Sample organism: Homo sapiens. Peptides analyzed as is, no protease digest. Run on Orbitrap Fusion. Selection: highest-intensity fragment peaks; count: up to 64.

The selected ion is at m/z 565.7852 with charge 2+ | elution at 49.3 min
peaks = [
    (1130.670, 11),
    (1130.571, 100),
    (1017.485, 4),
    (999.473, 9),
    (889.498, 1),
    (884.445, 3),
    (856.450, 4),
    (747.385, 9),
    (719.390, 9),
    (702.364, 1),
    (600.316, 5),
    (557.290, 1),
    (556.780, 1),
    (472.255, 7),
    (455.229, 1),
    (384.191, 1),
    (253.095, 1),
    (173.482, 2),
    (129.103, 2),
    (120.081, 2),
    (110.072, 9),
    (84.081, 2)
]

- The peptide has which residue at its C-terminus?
  The residue is leucine or isoleucine (L/I).

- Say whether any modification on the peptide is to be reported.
  Negative.

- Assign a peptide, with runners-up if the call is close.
  RLSDQFHDI - very high

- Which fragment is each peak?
  384.191: y3 +HDI | 472.255: b4 | 600.316: b5 +Q | 747.385: b6 +F | 884.445: b7 +H | 999.473: b8 +D | 455.229: b4-NH3 | 719.390: a6 | 856.450: a7 | 556.780: prec-H2O++ | 1130.571: prec | 110.072: imm(H) | 120.081: imm(F)

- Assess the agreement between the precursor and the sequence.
  Error in ppm: +3.7 (calculated m/z 565.7831).

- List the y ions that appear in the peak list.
  y3.

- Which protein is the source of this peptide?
  Programmed cell death protein 6 (PDCD6, O75340), residues 125 to 133.